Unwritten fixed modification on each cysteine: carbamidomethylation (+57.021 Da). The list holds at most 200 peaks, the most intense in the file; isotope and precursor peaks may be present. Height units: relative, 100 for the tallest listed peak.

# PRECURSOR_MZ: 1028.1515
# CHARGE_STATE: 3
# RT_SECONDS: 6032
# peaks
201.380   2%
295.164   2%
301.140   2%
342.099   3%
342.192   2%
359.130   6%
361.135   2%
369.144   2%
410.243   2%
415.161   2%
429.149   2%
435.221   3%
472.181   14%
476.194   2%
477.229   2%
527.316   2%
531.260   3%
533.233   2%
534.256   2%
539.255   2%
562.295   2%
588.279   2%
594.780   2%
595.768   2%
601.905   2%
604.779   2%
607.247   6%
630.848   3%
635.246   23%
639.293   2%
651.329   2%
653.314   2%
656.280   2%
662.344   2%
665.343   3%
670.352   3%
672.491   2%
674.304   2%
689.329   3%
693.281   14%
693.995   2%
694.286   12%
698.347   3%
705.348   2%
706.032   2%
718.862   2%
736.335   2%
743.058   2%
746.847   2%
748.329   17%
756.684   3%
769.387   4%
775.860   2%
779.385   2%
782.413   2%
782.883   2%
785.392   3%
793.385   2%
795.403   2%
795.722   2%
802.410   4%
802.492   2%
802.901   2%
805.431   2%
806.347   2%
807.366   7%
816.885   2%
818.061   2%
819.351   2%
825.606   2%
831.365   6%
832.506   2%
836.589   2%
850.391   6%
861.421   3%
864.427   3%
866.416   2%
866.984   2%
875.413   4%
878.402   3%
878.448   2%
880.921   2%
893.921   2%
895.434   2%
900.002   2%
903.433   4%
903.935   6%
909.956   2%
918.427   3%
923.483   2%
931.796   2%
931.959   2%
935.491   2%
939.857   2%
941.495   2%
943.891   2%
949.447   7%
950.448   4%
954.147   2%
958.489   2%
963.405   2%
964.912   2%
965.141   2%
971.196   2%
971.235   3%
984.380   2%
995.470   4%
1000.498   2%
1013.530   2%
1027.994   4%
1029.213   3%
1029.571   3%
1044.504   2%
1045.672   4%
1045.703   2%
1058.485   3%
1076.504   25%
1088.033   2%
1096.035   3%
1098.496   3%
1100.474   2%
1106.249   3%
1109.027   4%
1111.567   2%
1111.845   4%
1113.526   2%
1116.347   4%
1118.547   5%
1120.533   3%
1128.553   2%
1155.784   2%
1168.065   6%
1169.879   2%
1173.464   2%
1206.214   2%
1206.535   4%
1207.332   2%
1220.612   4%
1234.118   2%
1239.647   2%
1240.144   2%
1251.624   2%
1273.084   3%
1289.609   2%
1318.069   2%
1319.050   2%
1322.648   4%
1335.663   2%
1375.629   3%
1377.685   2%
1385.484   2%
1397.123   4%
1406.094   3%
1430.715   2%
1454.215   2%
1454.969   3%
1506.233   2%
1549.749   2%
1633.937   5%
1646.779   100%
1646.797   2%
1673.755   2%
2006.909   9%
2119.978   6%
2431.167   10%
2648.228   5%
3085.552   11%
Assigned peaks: {"477.229": "y5", "534.256": "y6 +G", "807.366": "y8 +IC", "878.402": "y9 +A", "949.447": "y10 +A", "653.314": "y13 2+ +VQE", "1549.749": "y15 +PF", "1646.779": "y16 +P", "2006.909": "y20", "1168.065": "y23 2+ +TNL", "415.161": "b3 +[+42.0106]-AWD", "472.181": "b4 +G", "635.246": "b5 +Y", "748.329": "b6 +I", "1076.504": "b9 +TNL", "893.921": "y18-H2O 2+", "1109.027": "y22-NH3 2+", "2431.167": "y24-NH3", "831.365": "b7-H2O", "1058.485": "b9-H2O", "607.247": "a5", "435.221": "int. GYIT", "698.347": "int. PPFVQE", "950.448": "y10 iso1"}
Candidate: [+42.0106]-AWDGYITNLMAGTPPFVQEAAICGSDAGK
Match confidence: 90%
Molecular formula: C136H204N34O44S2; Theoretical neutral mass: 3081.4212 Da; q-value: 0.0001; Observed mass: 3081.433 Da; Stretches of unproven order: A1-D3, T7-L9, M10-T13, P15-F16, V17-E19, I22-C23, S25-K29

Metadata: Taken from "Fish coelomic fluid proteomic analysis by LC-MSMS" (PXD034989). The peptides result from digestion with trypsin. Data were collected on timsTOF Pro.